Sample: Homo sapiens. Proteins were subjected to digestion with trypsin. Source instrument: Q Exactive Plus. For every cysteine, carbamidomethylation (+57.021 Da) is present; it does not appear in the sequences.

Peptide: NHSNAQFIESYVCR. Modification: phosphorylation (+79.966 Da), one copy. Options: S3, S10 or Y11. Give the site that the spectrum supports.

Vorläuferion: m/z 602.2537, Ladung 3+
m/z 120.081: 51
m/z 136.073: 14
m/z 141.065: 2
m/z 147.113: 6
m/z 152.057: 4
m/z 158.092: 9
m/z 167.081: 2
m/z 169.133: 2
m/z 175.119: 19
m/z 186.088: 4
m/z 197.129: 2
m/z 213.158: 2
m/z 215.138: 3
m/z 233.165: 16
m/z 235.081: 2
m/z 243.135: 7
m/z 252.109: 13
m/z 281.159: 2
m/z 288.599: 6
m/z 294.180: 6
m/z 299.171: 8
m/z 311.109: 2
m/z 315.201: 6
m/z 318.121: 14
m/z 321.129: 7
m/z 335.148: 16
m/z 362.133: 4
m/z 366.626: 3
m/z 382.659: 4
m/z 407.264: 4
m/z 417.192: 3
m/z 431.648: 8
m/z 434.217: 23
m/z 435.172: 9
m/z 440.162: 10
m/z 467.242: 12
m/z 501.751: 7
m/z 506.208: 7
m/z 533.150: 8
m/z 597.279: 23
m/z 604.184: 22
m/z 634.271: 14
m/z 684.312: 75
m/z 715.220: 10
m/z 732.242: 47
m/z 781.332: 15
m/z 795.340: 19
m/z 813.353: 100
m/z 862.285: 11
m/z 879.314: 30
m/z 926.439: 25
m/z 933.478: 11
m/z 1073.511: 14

Checked against y5 at 684.312, b6 at 732.242 and y6 at 813.353: S3 fits, no fit for S10. Fits S3, not Y11: y5 at 684.312, b6 at 732.242 and y6 at 813.353. The site is S3, that is, NHS(+79.97)NAQFIESYVCR.

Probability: 99%
Fragment matches: 175.12 [y1]; 335.15 [y2]; 434.22 [y3]; 597.28 [y4]; 684.31 [y5]; 813.35 [y6]; 926.44 [y7]; 1073.51 [y8]; 252.11 [b2]; 533.15 [b4]; 604.18 [b5]; 732.24 [b6]; 366.63 [b6 2+]; 879.31 [b7]; 440.16 [b7 2+]; 158.09 [y1-NH3]; 318.12 [y2-NH3]; 417.19 [y3-NH3]; 795.34 [y6-H2O]; 235.08 [b2-NH3]; 321.13 [b3-H3PO4]; 435.17 [b4-H3PO4]; 506.21 [b5-H3PO4]; 634.27 [b6-H3PO4]; 715.22 [b6-NH3]; 781.33 [b7-H3PO4]; 862.29 [b7-NH3]; 431.65 [b7-NH3 2+]; 186.09 [internal-NA]; 215.14 [internal-IE-CO]; 243.14 [internal-IE]; 120.08 [Imm-F]; 136.07 [Imm-Y]